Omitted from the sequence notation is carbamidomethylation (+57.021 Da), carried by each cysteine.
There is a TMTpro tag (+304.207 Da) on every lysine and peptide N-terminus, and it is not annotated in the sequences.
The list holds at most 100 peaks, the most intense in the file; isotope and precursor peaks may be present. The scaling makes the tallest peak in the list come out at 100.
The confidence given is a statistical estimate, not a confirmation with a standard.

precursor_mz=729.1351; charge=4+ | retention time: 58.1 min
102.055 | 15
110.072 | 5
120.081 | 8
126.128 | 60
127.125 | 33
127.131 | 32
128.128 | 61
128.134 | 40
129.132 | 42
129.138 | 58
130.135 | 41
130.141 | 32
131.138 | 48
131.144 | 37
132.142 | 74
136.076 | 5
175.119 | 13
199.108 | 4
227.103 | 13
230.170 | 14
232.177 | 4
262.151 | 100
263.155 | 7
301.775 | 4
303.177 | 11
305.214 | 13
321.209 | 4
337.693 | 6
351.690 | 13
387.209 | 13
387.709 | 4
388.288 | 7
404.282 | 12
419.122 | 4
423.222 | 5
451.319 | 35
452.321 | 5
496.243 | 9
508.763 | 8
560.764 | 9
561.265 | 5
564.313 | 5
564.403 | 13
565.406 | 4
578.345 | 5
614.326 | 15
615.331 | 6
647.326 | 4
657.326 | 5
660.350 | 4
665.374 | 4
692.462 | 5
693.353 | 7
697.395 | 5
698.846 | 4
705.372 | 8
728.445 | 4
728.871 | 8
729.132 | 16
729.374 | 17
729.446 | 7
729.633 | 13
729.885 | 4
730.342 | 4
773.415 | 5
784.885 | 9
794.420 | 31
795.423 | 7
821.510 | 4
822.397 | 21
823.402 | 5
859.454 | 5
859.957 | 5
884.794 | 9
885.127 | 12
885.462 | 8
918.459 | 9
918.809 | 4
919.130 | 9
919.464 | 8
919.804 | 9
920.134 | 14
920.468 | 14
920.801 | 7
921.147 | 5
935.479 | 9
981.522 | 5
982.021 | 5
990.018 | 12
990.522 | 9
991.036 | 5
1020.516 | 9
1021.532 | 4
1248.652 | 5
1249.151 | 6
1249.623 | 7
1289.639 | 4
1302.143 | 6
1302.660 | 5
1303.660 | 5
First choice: VCEEIPIKTDEVREETDSR
Match probability: 0.99
Close rivals: none
Calculated monoisotopic mass: 2912.5046 Da
Error: +2.3 ppm
Matched intensity: 63%
Observed mass: 2912.511 Da
Order taken from the database: P6-D10, V12-D17
Ions assigned: imm E at 102.055, tag reporter at 126.128, tag reporter at 127.125, tag reporter at 127.131, tag reporter at 128.128, tag reporter at 128.134, tag reporter at 129.132, tag reporter at 129.138, tag reporter at 130.135, tag reporter at 130.141, tag reporter at 131.138, tag reporter at 131.144, tag reporter at 132.142, y1 at 175.119, y2 at 262.151, y2 M+1 at 263.155, cleaved tag at 305.214, b1 at 404.282, internal CEE at 419.122, y8++ at 496.243, y9++ at 560.764, y9++ M+1 at 561.265, b2 at 564.313, y14+++ at 660.350, b3 at 693.353, precursor++++ at 729.132, b4 at 822.397, b4 M+1 at 823.402, b17+++ at 884.794, b17+++ M+1 at 885.127, b17+++ M+2 at 885.462, b5 at 935.479, y14++ at 990.018, y14++ M+1 at 990.522

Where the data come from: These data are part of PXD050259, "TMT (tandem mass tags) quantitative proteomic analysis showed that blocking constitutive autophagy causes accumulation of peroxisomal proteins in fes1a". organism=Arabidopsis thaliana. Sample conditions: material: seedlings; medium: MS solid medium. The proteins were cleaved with trypsin. Setup: Q Exactive HF, HCD.